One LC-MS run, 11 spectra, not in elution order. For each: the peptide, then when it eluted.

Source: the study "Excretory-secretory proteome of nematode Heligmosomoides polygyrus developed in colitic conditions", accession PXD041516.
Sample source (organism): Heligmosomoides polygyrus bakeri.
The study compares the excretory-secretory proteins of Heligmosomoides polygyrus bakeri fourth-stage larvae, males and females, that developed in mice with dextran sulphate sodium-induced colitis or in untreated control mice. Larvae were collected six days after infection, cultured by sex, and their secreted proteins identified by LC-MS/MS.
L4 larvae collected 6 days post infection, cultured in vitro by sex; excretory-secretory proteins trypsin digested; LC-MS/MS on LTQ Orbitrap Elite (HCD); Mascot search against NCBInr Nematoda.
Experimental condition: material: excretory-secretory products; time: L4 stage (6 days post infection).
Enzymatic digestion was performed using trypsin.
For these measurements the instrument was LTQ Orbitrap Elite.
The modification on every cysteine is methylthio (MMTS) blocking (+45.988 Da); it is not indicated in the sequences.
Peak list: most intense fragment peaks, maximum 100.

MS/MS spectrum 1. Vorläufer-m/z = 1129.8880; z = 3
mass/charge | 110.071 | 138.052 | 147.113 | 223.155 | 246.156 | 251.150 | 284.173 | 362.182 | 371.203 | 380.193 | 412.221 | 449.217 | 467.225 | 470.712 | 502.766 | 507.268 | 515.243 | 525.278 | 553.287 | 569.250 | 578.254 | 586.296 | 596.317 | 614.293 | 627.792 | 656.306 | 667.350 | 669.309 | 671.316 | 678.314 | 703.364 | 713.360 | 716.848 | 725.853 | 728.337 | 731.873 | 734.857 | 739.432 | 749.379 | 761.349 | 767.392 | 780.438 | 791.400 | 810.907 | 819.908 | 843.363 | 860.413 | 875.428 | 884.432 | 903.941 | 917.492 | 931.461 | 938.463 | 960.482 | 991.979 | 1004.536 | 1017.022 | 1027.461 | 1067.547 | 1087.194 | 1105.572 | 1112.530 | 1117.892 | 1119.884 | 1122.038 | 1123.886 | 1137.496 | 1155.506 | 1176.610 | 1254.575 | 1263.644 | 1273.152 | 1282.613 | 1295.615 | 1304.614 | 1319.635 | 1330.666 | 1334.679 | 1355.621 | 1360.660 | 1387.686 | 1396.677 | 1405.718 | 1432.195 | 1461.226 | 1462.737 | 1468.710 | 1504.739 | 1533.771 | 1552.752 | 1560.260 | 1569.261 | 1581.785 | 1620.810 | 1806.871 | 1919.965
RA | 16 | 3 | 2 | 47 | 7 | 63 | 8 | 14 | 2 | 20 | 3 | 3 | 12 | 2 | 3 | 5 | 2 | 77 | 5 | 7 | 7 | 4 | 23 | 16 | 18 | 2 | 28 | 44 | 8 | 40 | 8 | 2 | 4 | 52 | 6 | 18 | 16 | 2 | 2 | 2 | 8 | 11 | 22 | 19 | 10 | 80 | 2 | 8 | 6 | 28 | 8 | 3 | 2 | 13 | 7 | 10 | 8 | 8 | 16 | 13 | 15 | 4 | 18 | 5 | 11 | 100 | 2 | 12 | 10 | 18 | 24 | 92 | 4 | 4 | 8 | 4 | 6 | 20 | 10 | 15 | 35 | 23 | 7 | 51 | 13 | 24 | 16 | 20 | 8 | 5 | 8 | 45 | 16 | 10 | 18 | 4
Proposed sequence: HIESFGGDPSQVTLIGESAGAASATSHLAAPGSHK
Reliability: confident, 99%
Interpreted peaks: 110.071: immonium H, 147.113: y1+, 223.155: a2+, 251.150: b2+, 284.173: y2+, 362.182: b3-H2O+, 371.203: y3+, 380.193: b3+, 412.221: int. PSQV, 449.217: b4-H2O+, 467.225: b4+, 470.712: b9++, 502.766: y10++, 507.268: y5-H2O+, 525.278: y5+, 553.287: y11++, 569.250: b11-H2O++, 578.254: b11++, 586.296: a5+, 596.317: y6+, 614.293: b5+, 627.792: b12++, 667.350: y7+, 669.309: b13-H2O++, 671.316: b6+, 678.314: b13++, 703.364: y15++, 725.853: b14-H2O++, 728.337: b7+, 731.873: y16++, 734.857: b14++, 767.392: y17++, 780.438: y8+, 791.400: b15++, 810.907: y18++, 819.908: b16++, 843.363: b8+, 875.428: y19++, 884.432: b17++, 903.941: y20++, 917.492: y9+, 960.482: y21++, 991.979: b20++, 1004.536: y10+, 1017.022: y22++, 1067.547: y23++, 1105.572: y11+, 1123.886: parent-H2O+++, 1137.496: b11-H2O+, 1155.506: b11+, 1176.610: y12+, 1254.575: b12+, 1263.644: y13+, 1273.152: y27++, 1295.615: b27-H2O++, 1304.614: b27++, 1330.666: y28++, 1334.679: y14+, 1355.621: b13+, 1387.686: y30++, 1396.677: b29++, 1405.718: y15+, 1432.195: b30++, 1461.226: y31++, 1462.737: y16+, 1468.710: b14+, 1504.739: y32++, 1533.771: y17+, 1552.752: b33++, 1560.260: y33-H2O++, 1569.261: y33++, 1581.785: b15+, 1620.810: y18+, 1806.871: y20+, 1919.965: y21+
RT (min): 96.7

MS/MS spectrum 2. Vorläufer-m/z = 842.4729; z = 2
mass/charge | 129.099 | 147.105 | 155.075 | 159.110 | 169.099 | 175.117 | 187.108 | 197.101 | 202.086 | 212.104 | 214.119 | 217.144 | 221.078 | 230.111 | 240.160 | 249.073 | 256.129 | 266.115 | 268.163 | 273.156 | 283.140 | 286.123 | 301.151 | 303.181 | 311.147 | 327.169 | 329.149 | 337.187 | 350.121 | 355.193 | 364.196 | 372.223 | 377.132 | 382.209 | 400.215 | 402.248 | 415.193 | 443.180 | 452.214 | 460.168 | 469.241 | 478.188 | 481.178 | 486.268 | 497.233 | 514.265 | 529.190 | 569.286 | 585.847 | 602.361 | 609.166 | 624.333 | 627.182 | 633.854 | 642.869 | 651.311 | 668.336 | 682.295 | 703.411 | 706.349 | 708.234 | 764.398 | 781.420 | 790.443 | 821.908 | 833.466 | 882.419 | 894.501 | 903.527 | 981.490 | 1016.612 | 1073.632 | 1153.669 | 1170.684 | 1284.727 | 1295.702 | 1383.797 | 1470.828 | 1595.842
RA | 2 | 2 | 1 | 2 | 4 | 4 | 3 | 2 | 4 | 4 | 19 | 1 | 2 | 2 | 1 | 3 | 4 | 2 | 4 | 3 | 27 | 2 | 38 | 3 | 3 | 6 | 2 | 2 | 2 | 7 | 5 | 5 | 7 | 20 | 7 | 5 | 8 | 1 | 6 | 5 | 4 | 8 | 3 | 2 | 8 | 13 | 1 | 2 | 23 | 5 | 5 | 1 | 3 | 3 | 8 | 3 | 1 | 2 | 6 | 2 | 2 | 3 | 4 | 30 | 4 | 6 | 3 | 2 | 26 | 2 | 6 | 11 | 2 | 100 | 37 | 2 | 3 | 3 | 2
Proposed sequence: VNSVNPGLISTSIVQR
Reliability: confident, 99%
Interpreted peaks: 169.099: int. SV-H2O, 175.117: y1+, 187.108: int. SV, 212.104: int. NP, 214.119: b2+, 273.156: a3+, 283.140: b3-H2O+, 301.151: b3+, 303.181: y2+, 372.223: a4+, 382.209: b4-H2O+, 400.215: b4+, 402.248: y3+, 415.193: int. NSVN, 486.268: a5+, 497.233: b5-NH3+, 514.265: b5+, 585.847: y11++, 602.361: y5+, 642.869: y12++, 651.311: b7-NH3+, 668.336: b7+, 703.411: y6+, 764.398: b8-NH3+, 781.420: b8+, 790.443: y7+, 833.466: parent-H2O++, 894.501: b9+, 903.527: y8+, 1016.612: y9+, 1073.632: y10+, 1170.684: y11+, 1284.727: y12+, 1383.797: y13+, 1470.828: y14+
RT (min): 94.0

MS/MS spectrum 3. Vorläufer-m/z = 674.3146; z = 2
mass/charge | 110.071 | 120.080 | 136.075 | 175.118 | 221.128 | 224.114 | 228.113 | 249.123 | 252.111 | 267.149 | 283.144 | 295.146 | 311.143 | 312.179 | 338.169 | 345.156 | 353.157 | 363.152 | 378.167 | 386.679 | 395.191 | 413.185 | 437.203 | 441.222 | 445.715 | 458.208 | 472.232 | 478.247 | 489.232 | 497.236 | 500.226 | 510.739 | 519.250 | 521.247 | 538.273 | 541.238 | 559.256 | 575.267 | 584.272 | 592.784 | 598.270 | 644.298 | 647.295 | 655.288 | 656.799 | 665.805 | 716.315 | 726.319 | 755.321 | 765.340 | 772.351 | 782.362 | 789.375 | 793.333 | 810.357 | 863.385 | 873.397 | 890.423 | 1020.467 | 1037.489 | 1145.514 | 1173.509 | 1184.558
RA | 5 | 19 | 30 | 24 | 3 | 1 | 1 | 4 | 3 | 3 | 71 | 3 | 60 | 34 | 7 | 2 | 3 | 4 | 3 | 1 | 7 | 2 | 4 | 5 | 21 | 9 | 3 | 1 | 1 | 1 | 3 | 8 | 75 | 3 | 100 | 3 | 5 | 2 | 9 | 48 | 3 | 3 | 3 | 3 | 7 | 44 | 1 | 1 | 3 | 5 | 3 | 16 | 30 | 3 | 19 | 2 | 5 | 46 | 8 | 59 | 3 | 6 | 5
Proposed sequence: YFFTNHPEHR
Reliability: confident, 99%
Interpreted peaks: 110.071: immonium H, 120.080: immonium F, 136.075: immonium Y, 175.118: y1+, 221.128: int. FT-CO, 224.114: int. NH-CO, 249.123: int. FT, 252.111: int. NH, 267.149: int. FF-CO, 283.144: a2+, 295.146: int. FF, 311.143: b2+, 312.179: y2+, 338.169: y5++, 353.157: int. TNH, 386.679: y6-NH3++, 395.191: y6++, 437.203: y7-NH3++, 441.222: y3+, 445.715: y7++, 458.208: b3+, 500.226: int. FTNH, 510.739: y8-NH3++, 519.250: y8++, 521.247: y4-NH3+, 538.273: y4+, 559.256: b4+, 584.272: y9-NH3++, 592.784: y9++, 655.288: b5-H2O+, 665.805: parent-NH3++, 772.351: y6-NH3+, 782.362: a6+, 789.375: y6+, 793.333: b6-NH3+, 810.357: b6+, 873.397: y7-NH3+, 890.423: y7+, 1020.467: y8-NH3+, 1037.489: y8+, 1145.514: a9+, 1173.509: b9+, 1184.558: y9+
RT (min): 47.8

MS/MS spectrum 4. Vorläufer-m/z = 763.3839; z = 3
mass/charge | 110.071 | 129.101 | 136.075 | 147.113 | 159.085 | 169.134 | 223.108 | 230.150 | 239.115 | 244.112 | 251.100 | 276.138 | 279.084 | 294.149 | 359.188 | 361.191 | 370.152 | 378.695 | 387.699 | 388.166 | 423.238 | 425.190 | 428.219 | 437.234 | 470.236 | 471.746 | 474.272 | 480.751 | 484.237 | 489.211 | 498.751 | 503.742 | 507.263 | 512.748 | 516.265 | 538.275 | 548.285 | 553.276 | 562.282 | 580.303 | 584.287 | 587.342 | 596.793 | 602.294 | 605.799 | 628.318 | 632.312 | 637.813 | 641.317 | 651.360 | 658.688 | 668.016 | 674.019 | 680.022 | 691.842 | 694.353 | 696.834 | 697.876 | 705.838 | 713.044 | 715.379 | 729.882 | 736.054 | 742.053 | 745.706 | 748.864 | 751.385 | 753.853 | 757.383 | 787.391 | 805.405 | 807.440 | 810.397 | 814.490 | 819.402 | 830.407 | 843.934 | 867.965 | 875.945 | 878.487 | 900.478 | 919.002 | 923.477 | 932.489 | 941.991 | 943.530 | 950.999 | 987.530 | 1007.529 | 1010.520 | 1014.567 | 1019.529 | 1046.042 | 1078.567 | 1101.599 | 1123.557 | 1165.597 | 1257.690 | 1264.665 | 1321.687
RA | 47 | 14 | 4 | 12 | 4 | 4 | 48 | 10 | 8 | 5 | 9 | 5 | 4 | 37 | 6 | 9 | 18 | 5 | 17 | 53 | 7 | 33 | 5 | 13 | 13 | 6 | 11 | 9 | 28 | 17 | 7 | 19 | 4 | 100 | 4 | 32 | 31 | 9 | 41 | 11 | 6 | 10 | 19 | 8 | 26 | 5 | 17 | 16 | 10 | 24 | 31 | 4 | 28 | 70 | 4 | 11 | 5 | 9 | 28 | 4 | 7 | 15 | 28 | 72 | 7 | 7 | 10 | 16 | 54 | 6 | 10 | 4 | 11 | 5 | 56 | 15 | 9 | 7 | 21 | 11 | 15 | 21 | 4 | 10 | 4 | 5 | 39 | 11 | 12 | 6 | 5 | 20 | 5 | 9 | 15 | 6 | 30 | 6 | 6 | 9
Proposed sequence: SYHTLIDHGVSAENIILMM[+15.9949]K
Reliability: confident, 98%
Interpreted peaks: 110.071: immonium H, 129.101: y1-H2O+, 136.075: immonium Y, 147.113: y1+, 223.108: a2+, 230.150: y2-CH4SO+, 239.115: int. HT, 276.138: y2-H2O+, 279.084: int. MM[+15.9949], 294.149: y2+, 361.191: y3-CH4SO+, 370.152: b3-H2O+, 388.166: b3+, 425.190: y3+, 484.237: b8++, 489.211: b4+, 503.742: b9-H2O++, 512.748: b9++, 538.275: y4+, 553.276: b10-H2O++, 562.282: b10++, 584.287: b5-H2O+, 596.793: b11-H2O++, 602.294: b5+, 605.799: b11++, 632.312: b12-H2O++, 641.317: b12++, 651.360: y5+, 680.022: y18+++, 696.834: b13-H2O++, 697.876: y13-CH4SO++, 705.838: b13++, 715.379: b6+, 729.882: y13++, 742.053: parent-CH4SO+++, 753.853: b14-H2O++, 757.383: parent-H2O+++, 787.391: y14++, 810.397: b15-H2O++, 814.490: y7-CH4SO+, 819.402: b15++, 830.407: b7+, 843.934: y15++, 875.945: b16++, 878.487: y7+, 900.478: y16++, 919.002: y17-CH4SO++, 923.477: b17-H2O++, 932.489: b17++, 941.991: y17-H2O++, 943.530: y8-CH4SO+, 950.999: y17++, 987.530: y18-CH4SO++, 1007.529: y8+, 1010.520: y18-H2O++, 1014.567: y9-CH4SO+, 1019.529: y18++, 1078.567: y9+, 1101.599: y10-CH4SO+, 1123.557: b10+, 1165.597: y10+, 1257.690: y12-CH4SO+, 1264.665: y11+, 1321.687: y12+
RT (min): 103.7

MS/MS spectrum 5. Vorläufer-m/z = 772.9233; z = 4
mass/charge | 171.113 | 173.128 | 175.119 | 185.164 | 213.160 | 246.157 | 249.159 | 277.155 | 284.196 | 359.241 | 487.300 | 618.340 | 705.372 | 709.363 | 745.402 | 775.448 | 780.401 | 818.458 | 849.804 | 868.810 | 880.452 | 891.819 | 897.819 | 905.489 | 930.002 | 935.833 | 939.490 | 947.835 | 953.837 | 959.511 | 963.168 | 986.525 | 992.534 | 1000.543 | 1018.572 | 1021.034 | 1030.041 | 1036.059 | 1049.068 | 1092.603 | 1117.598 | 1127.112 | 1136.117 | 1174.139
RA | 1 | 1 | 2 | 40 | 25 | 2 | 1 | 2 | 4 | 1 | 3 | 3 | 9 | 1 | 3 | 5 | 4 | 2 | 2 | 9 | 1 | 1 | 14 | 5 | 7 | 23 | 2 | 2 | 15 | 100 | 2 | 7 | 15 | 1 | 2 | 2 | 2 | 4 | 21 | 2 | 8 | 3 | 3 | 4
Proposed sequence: IVANSGSILHPWATRPAEAVLSLSMQLAR
Reliability: confident, 99%
Interpreted peaks: 171.113: int. VA, 175.119: y1+, 185.164: a2+, 213.160: b2+, 246.157: y2+, 284.196: b3+, 359.241: y3+, 487.300: y4+, 618.340: y5+, 705.372: y6+, 745.402: y20+++, 818.458: y7+, 849.804: y23+++, 868.810: y24+++, 897.819: y25+++, 905.489: y8+, 935.833: y26+++, 959.511: y27+++, 986.525: b19++, 1000.543: y18++, 1018.572: y9+, 1036.059: b20++, 1049.068: y19++, 1092.603: b21++, 1117.598: y20++, 1127.112: b22-H2O++, 1136.117: b22++, 1174.139: y21++
RT (min): 145.8

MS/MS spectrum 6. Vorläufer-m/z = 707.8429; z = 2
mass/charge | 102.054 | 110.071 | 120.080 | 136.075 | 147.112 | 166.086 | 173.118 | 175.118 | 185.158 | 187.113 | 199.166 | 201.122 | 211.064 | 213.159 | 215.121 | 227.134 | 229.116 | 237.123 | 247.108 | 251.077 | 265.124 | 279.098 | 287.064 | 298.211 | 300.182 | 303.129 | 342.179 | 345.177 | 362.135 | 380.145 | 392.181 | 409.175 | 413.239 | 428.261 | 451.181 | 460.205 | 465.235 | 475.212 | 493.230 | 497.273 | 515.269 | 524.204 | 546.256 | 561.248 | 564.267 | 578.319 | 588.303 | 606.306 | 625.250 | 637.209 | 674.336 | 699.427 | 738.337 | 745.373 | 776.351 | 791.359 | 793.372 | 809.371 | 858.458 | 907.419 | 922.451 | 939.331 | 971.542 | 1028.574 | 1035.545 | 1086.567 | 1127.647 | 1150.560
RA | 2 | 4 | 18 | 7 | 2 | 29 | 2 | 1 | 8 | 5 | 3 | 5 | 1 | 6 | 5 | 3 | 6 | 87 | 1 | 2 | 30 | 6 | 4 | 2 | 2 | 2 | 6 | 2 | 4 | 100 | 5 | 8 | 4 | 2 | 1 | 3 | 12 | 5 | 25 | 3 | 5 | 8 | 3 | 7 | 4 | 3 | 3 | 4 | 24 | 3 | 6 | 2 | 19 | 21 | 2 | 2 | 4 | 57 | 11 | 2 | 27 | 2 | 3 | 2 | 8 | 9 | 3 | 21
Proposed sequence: TYDLIAITDM[+15.9949]DK
Reliability: confident, 99%
Interpreted peaks: 136.075: immonium Y, 147.112: y1+, 201.122: int. DL-CO, 229.116: int. DL, 237.123: a2+, 247.108: b2-H2O+, 279.098: int. YD, 298.211: int. LIA, 345.177: y3-CH4SO+, 362.135: b3-H2O+, 380.145: b3+, 392.181: int. YDL, 409.175: y3+, 413.239: int. DLIA, 460.205: y4-CH4SO+, 465.235: a4+, 475.212: b4-H2O+, 493.230: b4+, 524.204: y4+, 561.248: y5-CH4SO+, 578.319: a5+, 588.303: b5-H2O+, 606.306: b5+, 625.250: y5+, 674.336: y6-CH4SO+, 738.337: y6+, 745.373: y7-CH4SO+, 791.359: y7-H2O+, 809.371: y7+, 858.458: y8-CH4SO+, 922.451: y8+, 971.542: y9-CH4SO+, 1035.545: y9+, 1086.567: y10-CH4SO+, 1150.560: y10+
RT (min): 95.6

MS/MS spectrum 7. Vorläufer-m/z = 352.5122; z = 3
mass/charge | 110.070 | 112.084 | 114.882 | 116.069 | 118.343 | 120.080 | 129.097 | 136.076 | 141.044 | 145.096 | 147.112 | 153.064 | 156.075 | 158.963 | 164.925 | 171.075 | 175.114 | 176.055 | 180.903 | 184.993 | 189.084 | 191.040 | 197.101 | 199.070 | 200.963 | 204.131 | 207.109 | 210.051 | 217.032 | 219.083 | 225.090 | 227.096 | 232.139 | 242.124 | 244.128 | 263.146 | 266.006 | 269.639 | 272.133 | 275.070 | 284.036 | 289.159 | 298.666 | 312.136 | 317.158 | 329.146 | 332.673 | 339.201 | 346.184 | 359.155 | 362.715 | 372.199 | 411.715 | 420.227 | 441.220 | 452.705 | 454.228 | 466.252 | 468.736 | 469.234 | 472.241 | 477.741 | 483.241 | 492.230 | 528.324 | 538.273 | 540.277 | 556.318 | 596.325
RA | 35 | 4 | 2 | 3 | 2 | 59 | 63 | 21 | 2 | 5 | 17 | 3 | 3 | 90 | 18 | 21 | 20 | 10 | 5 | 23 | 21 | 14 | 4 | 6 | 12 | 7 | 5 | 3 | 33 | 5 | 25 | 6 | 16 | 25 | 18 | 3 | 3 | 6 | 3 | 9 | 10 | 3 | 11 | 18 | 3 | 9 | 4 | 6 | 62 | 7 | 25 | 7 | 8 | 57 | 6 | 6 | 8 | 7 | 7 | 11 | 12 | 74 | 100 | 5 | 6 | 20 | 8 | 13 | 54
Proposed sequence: TDDKIHNGR
Reliability: confident, 99%
Interpreted peaks: 110.070: immonium H, 189.084: a2+, 199.070: b2-H2O+, 232.139: y2+, 242.124: y4++, 244.128: int. DK, 298.666: y5++, 346.184: y3+, 359.155: int. DDK, 362.715: y6++, 411.715: y7-NH3++, 420.227: y7++, 468.736: y8-H2O++, 469.234: y8-NH3++, 472.241: int. DDKI, 477.741: y8++, 483.241: y4+, 596.325: y5+
RT (min): 24.3

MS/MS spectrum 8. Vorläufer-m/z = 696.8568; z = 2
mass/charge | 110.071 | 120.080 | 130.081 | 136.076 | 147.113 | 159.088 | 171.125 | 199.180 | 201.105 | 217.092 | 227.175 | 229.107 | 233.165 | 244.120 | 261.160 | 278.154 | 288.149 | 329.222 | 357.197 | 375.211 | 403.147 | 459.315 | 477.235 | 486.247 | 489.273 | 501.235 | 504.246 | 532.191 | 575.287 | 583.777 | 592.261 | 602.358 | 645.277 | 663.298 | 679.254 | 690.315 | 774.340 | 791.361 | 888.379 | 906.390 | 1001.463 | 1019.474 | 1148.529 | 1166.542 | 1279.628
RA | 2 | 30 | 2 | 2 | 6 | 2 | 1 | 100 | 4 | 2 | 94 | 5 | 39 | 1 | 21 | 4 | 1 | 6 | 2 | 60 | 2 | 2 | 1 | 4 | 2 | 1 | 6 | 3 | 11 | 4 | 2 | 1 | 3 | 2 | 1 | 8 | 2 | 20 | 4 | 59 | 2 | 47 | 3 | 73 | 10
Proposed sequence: ILFLDTDAEPMK
Reliability: confident, 99%
Interpreted peaks: 120.080: immonium F, 147.113: y1+, 199.180: a2+, 227.175: b2+, 233.165: int. LF-CO, 261.160: int. LF, 278.154: y2+, 357.197: y3-H2O+, 375.211: y3+, 403.147: int. DTDA, 477.235: int. FLDT, 489.273: int. LFLD, 501.235: y9-H2O++, 504.246: y4+, 575.287: y5+, 583.777: y10++, 602.358: b5+, 690.315: y6+, 774.340: y7-NH3+, 791.361: y7+, 888.379: y8-H2O+, 906.390: y8+, 1001.463: y9-H2O+, 1019.474: y9+, 1148.529: y10-H2O+, 1166.542: y10+, 1279.628: y11+
RT (min): 111.5

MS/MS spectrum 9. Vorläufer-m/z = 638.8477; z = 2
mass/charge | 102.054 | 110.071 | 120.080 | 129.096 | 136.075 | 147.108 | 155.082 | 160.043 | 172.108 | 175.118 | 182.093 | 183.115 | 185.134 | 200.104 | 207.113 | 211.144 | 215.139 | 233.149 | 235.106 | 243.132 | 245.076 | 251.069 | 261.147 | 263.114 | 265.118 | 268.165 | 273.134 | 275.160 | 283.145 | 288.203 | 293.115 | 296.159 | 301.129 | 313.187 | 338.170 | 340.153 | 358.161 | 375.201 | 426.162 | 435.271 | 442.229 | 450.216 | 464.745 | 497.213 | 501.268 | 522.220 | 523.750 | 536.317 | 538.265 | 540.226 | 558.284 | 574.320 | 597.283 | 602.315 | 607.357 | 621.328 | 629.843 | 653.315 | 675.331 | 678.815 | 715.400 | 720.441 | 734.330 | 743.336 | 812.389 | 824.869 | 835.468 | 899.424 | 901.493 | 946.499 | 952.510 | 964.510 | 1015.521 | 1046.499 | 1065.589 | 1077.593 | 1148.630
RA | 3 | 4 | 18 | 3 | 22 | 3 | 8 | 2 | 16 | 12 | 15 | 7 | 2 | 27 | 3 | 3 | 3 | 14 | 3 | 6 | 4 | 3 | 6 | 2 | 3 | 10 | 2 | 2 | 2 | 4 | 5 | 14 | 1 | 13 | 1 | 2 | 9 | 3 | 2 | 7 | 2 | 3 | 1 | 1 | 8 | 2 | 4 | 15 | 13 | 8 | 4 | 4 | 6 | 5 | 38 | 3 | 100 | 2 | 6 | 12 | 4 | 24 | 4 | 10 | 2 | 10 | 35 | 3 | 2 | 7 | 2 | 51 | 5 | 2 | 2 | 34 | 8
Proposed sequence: QAIEDIATFIR
Reliability: confident, 99%
Interpreted peaks: 102.054: immonium E, 120.080: immonium F, 172.108: a2+, 175.118: y1+, 182.093: b2-H2O+, 200.104: b2+, 215.139: int. IE-CO, 243.132: int. IE, 245.076: int. ED, 288.203: y2+, 296.159: b3-NH3+, 313.187: b3+, 340.153: int. IED-H2O, 358.161: int. IED, 435.271: y3+, 442.229: b4+, 536.317: y4+, 540.226: b5-NH3+, 607.357: y5+, 629.843: parent-H2O++, 653.315: b6-NH3+, 720.441: y6+, 835.468: y7+, 946.499: y8-H2O+, 964.510: y8+, 1077.593: y9+, 1148.630: y10+
RT (min): 113.5

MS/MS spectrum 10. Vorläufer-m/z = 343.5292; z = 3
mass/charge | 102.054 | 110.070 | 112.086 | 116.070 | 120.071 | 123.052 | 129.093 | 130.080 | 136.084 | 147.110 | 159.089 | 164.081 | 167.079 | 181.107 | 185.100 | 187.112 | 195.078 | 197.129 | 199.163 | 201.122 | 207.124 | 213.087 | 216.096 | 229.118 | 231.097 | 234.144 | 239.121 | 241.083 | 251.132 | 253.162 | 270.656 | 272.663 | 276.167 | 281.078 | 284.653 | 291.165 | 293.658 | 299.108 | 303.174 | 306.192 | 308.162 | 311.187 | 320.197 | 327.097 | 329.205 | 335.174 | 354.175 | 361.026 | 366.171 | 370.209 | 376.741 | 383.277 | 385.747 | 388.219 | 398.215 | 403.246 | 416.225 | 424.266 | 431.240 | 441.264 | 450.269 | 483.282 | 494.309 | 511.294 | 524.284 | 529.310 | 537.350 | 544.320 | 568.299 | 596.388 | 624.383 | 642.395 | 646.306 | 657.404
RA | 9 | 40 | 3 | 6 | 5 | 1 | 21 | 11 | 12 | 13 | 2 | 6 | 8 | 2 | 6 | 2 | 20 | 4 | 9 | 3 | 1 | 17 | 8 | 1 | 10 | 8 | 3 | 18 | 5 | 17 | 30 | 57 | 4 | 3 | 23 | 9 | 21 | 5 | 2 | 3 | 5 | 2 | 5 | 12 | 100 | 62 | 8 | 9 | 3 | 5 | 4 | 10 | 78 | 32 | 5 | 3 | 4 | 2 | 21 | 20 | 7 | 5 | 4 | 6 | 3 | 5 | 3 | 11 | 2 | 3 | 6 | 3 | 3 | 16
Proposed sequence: EELLRPGSK
Reliability: confident, 99%
Interpreted peaks: 102.054: a1+, 112.086: immonium R-NH3, 147.110: y1+, 231.097: a2+, 234.144: y2+, 241.083: b2-H2O+, 272.663: y5++, 291.165: y3+, 320.197: y6-H2O++, 329.205: y6++, 370.209: y4-H2O+, 376.741: y7-H2O++, 383.277: int. LLR, 385.747: y7++, 388.219: y4+, 398.215: int. RPGS, 424.266: int. LRPG, 441.264: y8-H2O++, 450.269: y8++, 544.320: y5+, 657.404: y6+
RT (min): 37.8

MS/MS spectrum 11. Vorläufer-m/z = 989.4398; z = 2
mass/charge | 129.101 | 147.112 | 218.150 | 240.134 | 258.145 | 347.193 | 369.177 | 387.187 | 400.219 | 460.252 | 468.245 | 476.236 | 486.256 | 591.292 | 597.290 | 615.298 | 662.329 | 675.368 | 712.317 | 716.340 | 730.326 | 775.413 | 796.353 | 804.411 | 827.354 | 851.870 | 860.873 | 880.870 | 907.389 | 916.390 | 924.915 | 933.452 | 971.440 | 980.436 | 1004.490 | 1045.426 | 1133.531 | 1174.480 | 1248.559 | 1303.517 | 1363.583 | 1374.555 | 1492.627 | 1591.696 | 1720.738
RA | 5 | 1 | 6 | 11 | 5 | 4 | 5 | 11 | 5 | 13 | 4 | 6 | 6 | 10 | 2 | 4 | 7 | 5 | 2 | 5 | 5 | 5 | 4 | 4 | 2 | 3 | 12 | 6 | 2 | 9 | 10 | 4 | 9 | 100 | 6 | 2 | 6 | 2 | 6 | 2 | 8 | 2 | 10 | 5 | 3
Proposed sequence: EKEVEDDEAEEAKEEAK
Reliability: confident, 99%
Interpreted peaks: 129.101: y1-H2O+, 147.112: y1+, 218.150: y2+, 240.134: b2-H2O+, 258.145: b2+, 347.193: y3+, 369.177: b3-H2O+, 387.187: b3+, 468.245: b4-H2O+, 476.236: y4+, 486.256: b4+, 597.290: b5-H2O+, 615.298: b5+, 675.368: y6+, 712.317: b6-H2O+, 730.326: b6+, 796.353: y14++, 804.411: y7+, 851.870: y15-H2O++, 860.873: y15++, 880.870: b15++, 907.389: b16-H2O++, 916.390: b16++, 924.915: y16++, 933.452: y8+, 980.436: parent-H2O++, 1004.490: y9+, 1045.426: b9+, 1133.531: y10+, 1174.480: b10+, 1248.559: y11+, 1303.517: b11+, 1363.583: y12+, 1374.555: b12+, 1492.627: y13+, 1591.696: y14+, 1720.738: y15+
RT (min): 32.9